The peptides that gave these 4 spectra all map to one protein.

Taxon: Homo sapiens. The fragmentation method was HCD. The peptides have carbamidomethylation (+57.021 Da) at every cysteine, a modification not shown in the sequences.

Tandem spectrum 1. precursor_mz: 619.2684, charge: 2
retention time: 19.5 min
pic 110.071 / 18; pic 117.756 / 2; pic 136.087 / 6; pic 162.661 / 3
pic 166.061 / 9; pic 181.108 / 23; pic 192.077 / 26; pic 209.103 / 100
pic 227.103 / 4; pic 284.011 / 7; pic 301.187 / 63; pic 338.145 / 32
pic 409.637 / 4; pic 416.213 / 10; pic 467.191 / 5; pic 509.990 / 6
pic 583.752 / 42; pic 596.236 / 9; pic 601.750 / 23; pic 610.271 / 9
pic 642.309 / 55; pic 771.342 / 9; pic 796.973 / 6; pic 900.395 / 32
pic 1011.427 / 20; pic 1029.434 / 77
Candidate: AHEEEPEDGPK
Confidence: 99%
Fragment assignments: 209.103: b2, 1029.434: y9, 301.187: y3, 642.309: y6, 583.752: y10++, 338.145: b3, 900.395: y8, 181.108: a2, 1011.427: y9-H2O, 110.071: immonium H, 416.213: y4, 596.236: b5, 610.271: prec-H2O++, 467.191: b4, 227.103: int EP

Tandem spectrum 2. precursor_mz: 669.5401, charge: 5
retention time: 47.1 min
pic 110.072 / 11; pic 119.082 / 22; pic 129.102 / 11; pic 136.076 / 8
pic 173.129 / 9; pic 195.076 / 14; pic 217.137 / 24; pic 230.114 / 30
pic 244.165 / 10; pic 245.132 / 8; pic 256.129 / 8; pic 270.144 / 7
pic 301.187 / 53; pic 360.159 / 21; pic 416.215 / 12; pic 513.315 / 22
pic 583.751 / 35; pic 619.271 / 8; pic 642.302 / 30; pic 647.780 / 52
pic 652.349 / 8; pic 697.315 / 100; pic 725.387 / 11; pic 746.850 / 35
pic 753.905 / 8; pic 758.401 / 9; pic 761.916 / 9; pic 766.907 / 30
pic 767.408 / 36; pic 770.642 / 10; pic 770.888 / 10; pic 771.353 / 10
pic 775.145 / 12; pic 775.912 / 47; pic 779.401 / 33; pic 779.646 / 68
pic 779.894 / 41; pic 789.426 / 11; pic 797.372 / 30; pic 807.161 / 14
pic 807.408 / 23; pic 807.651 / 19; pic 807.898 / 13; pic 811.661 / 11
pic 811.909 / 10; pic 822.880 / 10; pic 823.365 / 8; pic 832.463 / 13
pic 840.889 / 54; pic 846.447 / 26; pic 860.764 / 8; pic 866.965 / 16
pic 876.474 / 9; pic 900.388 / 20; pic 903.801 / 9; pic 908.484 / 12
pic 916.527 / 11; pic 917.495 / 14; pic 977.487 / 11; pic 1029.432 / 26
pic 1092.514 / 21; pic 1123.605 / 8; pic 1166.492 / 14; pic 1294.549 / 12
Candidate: TQGSVYKVSRLETTISTVVGAHEEEPEDGPK
Confidence: 99%
Fragment assignments: 697.315: y13++, 840.889: y16++, 301.187: y3, 647.780: y12++, 775.912: b14++, 767.408: b14-H2O++ iso1, 583.751: y10++, 746.850: y14++, 797.372: y15++, 230.114: b2, 766.907: b14-H2O++, 642.302: y6, 1029.432: y9, 900.388: y8, 866.965: b16-H2O++, 917.495: b17-H2O++, 1166.492: y10, 1294.549: y12, 416.215: y4, 129.102: y1-H2O, 110.072: immonium H, 725.387: b13++, 244.165: y2, 771.353: y7, 619.271: y11++, 860.764: y24+++, 136.076: immonium Y

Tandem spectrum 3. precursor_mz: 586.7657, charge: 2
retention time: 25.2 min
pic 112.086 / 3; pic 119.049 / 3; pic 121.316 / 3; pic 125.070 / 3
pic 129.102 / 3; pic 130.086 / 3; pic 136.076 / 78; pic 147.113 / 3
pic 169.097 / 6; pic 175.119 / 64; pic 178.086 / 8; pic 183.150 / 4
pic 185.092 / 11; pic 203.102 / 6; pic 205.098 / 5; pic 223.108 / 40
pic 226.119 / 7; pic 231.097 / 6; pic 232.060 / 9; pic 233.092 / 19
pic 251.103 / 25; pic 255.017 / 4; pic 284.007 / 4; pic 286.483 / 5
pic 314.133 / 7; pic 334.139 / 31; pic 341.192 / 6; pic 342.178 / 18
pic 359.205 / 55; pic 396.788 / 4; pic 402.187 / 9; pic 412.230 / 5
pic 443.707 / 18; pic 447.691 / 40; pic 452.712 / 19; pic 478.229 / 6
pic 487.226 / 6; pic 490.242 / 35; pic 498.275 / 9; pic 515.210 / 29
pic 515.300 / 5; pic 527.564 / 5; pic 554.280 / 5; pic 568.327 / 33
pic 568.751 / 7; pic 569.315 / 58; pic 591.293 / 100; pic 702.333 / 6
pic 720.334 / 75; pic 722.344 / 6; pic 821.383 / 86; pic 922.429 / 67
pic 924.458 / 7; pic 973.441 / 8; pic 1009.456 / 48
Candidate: YSTTETMPSR
Confidence: 99%
Fragment assignments: 591.293: y5, 821.383: y7, 136.076: immonium Y, 720.334: y6, 922.429: y8, 175.119: y1, 359.205: y3, 1009.456: y9, 223.108: a2, 490.242: y4, 334.139: b3-H2O, 251.103: b2, 452.712: y8-H2O++, 233.092: b2-H2O, 342.178: y3-NH3, 185.092: int PS, 402.187: y7-H2O++, 231.097: int TE, 203.102: int TT, 702.333: y6-H2O, 341.192: y3-H2O, 112.086: immonium R-NH3

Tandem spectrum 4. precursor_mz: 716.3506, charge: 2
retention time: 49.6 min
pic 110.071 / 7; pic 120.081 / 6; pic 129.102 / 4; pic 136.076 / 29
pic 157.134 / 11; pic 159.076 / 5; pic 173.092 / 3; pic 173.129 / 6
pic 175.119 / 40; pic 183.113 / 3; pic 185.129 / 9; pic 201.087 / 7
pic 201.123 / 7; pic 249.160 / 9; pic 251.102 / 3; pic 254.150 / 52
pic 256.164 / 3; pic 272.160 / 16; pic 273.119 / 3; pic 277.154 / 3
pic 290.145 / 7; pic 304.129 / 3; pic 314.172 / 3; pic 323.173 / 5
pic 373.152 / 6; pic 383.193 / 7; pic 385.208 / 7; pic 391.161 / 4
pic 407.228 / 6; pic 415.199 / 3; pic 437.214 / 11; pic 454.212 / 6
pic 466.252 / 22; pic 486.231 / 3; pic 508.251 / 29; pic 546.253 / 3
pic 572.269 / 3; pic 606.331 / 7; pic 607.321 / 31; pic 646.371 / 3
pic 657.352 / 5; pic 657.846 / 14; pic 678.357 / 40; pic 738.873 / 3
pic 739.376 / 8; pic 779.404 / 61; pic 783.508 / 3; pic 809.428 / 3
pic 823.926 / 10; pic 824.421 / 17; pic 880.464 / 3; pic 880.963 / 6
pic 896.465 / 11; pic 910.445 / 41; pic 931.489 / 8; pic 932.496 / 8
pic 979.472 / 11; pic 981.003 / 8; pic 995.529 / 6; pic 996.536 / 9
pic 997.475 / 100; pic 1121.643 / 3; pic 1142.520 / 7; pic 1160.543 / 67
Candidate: ASIYSMTAVAFDR
Confidence: 99%
Fragment assignments: 997.475: y9, 1160.543: y10, 779.404: y7, 254.150: b3-H2O, 910.445: y8, 678.357: y6, 175.119: y1, 607.321: y5, 508.251: y4, 136.076: immonium Y, 272.160: b3, 437.214: y3, 979.472: y9-H2O, 249.160: int IY-CO, 1142.520: y10-H2O, 201.123: int SI, 290.145: y2, 120.081: immonium F, 173.129: int SI-CO, 159.076: b2, 391.161: int SMTA, 251.102: int YS, 183.113: int SI-H2O, 277.154: int IY, 273.119: y2-NH3, 173.092: int TA

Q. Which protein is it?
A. Substance-P receptor (TACR1, P25103).

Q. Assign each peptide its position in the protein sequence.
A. ASIYSMTAVAFDR (118-130), YSTTETMPSR (168-177), TQGSVYKVSRLETTISTVVGAHEEEPEDGPK (344-374), AHEEEPEDGPK (364-374).

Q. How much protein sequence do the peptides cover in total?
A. The peptides cover 54 of the 407 residues, i.e. 13%.